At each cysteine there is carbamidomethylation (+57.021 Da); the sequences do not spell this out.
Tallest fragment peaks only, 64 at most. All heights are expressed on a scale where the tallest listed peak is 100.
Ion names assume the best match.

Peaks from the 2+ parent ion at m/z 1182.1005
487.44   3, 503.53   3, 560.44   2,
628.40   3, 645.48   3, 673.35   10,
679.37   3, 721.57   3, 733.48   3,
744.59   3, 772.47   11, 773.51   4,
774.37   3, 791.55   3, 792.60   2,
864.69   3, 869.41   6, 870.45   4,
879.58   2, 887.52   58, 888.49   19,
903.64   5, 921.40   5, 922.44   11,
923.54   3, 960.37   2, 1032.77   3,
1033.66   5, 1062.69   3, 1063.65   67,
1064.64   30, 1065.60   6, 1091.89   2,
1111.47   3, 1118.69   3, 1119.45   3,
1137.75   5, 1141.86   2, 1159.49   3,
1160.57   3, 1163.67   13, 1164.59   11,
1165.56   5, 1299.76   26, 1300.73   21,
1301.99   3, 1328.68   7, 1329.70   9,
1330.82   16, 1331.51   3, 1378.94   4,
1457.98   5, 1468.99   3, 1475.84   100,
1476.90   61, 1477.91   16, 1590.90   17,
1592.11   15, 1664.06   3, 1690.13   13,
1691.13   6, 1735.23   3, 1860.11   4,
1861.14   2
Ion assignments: 1475.84 = y(14), 1063.65 = y(10), 1476.90 = y(14) 13C, 887.52 = b(8), 1064.64 = y(10) 13C, 1299.76 = b(12), 1300.73 = b(12) 13C, 888.49 = b(8) 13C, 1590.90 = y(15), 1690.13 = y(16), 772.47 = b(7), 673.35 = b(6), 1691.13 = y(16) 13C, 869.41 = b(8)-H2O, 773.51 = b(7) 13C, 1860.11 = y(18), 1160.57 = y(11)-H2O, 744.59 = a(7), 721.57 = y(6), 645.48 = a(6), 879.58 = y(8), 1861.14 = y(18) 13C, 560.44 = b(5)
Top candidate: HAFFGIVDPSLDPSSAASQFLR selected as M+1
Estimated probability: 90%
Mods: none
Formula: C108H160N28O32
Theoretical neutral mass: 2361.1753 Da
Precursor neutral mass: 2362.186 Da (M+1 peak)

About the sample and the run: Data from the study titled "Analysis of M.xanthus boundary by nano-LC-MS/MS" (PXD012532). The biological source of the sample is Myxococcus xanthus DK 1622. Colony cells at interaction zone scraped from CTT agar, sonicated in PBS, reduced/alkylated, filter desalted, trypsin in-solution digest, ZipTip C18; nano-LC C18 (Reprosil) 120 min gradient, LTQ Orbitrap Velos Pro, DDA top10 CID. enzyme=trypsin. Fragmentation: CID; instrument: LTQ Orbitrap Velos. Fragment m/z values are accurate only to about 0.5.